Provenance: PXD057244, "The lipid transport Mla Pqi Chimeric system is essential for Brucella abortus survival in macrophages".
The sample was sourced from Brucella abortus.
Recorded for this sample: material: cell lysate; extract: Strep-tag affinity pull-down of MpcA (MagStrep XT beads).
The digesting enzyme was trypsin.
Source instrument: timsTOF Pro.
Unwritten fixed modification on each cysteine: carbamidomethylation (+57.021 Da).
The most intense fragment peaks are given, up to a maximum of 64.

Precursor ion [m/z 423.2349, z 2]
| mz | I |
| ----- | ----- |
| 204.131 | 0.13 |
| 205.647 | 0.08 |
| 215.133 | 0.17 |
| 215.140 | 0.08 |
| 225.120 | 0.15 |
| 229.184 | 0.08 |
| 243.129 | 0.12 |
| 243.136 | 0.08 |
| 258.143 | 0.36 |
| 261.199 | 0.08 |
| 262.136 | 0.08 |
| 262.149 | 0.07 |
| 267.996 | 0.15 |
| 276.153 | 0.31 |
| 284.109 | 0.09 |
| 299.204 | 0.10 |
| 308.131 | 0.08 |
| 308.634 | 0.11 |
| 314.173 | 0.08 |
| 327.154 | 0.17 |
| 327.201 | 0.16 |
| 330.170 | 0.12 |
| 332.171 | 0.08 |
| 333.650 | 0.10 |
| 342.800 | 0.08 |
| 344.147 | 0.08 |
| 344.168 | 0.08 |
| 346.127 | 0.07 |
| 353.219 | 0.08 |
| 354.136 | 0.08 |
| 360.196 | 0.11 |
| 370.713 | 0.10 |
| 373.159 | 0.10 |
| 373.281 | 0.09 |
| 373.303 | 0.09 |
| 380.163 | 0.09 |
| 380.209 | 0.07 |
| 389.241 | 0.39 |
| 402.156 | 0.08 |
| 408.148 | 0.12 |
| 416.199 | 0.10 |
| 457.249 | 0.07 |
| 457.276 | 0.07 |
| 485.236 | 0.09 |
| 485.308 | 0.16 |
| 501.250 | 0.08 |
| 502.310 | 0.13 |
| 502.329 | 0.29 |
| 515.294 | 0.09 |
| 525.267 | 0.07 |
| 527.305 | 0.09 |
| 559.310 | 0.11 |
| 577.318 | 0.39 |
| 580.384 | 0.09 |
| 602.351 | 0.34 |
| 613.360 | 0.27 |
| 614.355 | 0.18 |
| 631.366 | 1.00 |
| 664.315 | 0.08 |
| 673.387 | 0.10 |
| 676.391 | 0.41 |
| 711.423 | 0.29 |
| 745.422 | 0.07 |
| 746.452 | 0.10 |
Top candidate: DVEIIEK
Confidence: strong
Calculated monoisotopic mass: 844.4542 Da
Taxon: Brucella abortus
Order taken from the database: D1-V2, E6-K7
Explained peaks: 276.15: y2 +EK; 389.24: y3 +I; 502.33: y4 +I; 631.37: y5 +E; 344.15: b3 +DVE; 258.14: y2-H2O; 613.36: y5-H2O